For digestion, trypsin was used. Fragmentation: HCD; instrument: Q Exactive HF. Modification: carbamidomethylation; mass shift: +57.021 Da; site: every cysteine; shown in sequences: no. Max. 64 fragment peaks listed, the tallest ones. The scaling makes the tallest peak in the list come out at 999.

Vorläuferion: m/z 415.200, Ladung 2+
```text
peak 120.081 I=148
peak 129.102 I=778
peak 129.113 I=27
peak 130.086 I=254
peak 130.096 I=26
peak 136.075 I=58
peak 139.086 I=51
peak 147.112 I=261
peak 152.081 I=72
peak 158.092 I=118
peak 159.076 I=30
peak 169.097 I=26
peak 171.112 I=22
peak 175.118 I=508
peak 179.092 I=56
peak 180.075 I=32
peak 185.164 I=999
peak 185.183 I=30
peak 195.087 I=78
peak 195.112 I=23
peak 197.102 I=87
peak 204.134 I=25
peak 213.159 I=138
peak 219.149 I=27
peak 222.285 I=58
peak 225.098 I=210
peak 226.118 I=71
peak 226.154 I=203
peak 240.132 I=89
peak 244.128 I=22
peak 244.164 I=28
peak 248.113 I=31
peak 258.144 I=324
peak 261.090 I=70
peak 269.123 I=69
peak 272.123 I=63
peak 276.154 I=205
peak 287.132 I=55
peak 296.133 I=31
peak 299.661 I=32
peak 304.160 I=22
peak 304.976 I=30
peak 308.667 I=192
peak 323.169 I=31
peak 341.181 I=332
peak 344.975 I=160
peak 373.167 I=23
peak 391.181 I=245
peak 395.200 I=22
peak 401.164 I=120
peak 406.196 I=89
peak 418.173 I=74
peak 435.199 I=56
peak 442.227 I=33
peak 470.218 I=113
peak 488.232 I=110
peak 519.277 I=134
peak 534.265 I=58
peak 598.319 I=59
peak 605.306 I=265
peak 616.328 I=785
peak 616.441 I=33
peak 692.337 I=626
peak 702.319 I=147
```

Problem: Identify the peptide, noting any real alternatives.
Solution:
#1 HSAVMER (0.99)

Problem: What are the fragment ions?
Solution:
175.118	y1
304.160	y2
435.199	y3
534.265	y4
605.306	y5
692.337	y6
225.098	b2
296.133	b3
395.200	b4
158.092	y1-NH3
287.132	y2-NH3
418.173	y3-NH3
197.102	a2
406.196	p-H2O^2+
240.132	int(SAV-H2O)
258.144	int(SAV)
129.113	immonium R

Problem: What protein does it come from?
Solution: Mastermind-like protein 1 (Maml1, Q6T264), residues 16 to 22.

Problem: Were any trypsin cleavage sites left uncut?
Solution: No, none.

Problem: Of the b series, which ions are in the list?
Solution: b2, b3 and b4.